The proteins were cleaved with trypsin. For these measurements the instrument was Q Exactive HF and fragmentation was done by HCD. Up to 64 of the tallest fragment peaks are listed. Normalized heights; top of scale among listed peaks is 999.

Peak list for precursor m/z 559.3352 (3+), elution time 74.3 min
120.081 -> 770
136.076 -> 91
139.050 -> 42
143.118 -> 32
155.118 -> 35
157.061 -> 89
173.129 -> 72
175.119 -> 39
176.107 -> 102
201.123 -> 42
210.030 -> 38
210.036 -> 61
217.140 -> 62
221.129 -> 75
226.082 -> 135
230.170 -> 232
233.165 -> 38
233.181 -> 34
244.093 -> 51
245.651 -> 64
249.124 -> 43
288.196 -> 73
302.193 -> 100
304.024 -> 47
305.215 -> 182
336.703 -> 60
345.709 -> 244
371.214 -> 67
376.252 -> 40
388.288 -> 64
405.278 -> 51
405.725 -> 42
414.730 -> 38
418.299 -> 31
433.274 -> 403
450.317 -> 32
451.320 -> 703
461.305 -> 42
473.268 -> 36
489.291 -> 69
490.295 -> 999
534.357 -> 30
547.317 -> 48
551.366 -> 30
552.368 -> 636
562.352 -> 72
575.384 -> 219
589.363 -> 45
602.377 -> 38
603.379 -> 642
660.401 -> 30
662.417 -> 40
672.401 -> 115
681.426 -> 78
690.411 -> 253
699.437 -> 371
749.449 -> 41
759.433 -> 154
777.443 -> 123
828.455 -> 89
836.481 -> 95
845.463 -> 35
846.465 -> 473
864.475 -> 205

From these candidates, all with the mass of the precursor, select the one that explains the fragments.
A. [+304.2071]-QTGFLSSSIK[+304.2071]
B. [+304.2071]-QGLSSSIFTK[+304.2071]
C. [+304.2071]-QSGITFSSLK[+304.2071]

B, namely [+304.2071]-QGLSSSIFTK[+304.2071].

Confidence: high, 99%
Matched peaks: imm. F (120.081); internal LS-CO (173.129); internal LS (201.123); internal FT-CO (221.129); internal FT (249.124); intact tag (305.215); a(1) (405.278); b(1) (433.274); y(1) (451.320); b(2)-NH3 (473.268); b(2) (490.295); y(2)-H2O (534.357); y(2) (552.368); a(3) (575.384); b(3) (603.379); a(4) (662.417); b(4)-H2O (672.401); y(3)-H2O (681.426); b(4) (690.411); y(3) (699.437); a(5) (749.449); b(5)-H2O (759.433); b(5) (777.443); a(6) (836.481); b(6)-H2O (846.465); b(6) (864.475)